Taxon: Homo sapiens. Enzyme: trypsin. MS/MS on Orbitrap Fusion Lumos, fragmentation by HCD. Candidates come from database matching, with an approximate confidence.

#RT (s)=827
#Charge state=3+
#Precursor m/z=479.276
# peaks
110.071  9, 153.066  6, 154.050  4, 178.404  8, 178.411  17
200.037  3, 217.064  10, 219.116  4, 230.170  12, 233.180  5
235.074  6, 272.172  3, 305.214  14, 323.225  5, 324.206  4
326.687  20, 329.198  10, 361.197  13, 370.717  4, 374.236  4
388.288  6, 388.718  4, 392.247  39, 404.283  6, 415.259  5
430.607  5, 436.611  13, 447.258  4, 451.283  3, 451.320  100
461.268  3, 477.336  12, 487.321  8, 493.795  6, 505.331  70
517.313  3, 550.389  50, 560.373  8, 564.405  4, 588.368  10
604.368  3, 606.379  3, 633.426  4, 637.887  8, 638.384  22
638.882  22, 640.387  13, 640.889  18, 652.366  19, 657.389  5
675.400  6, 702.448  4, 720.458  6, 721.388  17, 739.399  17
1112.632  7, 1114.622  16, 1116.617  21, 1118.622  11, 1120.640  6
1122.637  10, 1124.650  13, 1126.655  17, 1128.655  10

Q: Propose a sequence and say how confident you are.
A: [+304.2071]-SIM[+15.9949]SM[+15.9949]VK[+304.2071], confident

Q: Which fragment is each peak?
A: 217.064 (internal-M[+15.9949]S-H2O); 235.074 (internal-M[+15.9949]S); 305.214 (cleaved tag); 392.247 (b1); 451.320 (y1); 477.336 (a2); 487.321 (b2-H2O); 505.331 (b2); 550.389 (y2); 588.368 (b3-CH4SO); 633.426 (y3-CH4SO); 652.366 (b3); 675.400 (b4-CH4SO); 720.458 (y4-CH4SO); 721.388 (b4-H2O); 739.399 (b4)